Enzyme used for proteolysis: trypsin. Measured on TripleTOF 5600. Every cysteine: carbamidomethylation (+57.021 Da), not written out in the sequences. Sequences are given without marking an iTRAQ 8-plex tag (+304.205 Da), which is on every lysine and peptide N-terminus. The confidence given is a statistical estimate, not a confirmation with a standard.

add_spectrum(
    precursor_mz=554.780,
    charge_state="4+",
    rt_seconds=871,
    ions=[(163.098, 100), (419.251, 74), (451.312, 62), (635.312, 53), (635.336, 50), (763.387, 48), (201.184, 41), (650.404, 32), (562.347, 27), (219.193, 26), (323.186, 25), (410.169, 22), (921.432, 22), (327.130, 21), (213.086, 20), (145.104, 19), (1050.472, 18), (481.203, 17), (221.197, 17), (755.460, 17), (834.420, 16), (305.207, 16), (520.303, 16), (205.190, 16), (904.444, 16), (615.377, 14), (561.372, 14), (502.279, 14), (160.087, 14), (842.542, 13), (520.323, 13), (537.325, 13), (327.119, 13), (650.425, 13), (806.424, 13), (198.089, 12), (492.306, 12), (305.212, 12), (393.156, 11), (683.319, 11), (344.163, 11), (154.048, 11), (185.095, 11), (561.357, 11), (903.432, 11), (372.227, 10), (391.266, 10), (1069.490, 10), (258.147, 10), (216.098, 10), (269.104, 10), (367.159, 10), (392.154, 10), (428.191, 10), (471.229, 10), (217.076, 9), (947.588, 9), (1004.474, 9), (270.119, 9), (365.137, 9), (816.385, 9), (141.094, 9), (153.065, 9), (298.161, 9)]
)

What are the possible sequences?
1. NTDQASM[Oxidation]PDNTAAQK - high, 99%

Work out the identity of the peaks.
451.31 (y(1)+); 650.40 (y(3)+); 419.25 (b(1)+); 520.30 (b(2)+); 635.34 (b(3)+); 763.39 (b(4)+); 834.42 (b(5)+); 562.35 (y(2)-NH3+); 683.32 (y(10)-NH3++); 903.43 (b(6)-H2O+); 904.44 (b(6)-NH3+); 1050.47 (b(7)-H2O+); 391.27 (a(1)+); 492.31 (a(2)+); 806.42 (a(5)+); 327.13 (PDN internal); 305.21 (whole tag)

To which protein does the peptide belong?
Myosin-9 (MYH9, A0ABI7YXZ1), residues 359 to 373 (shared; other genes: 1).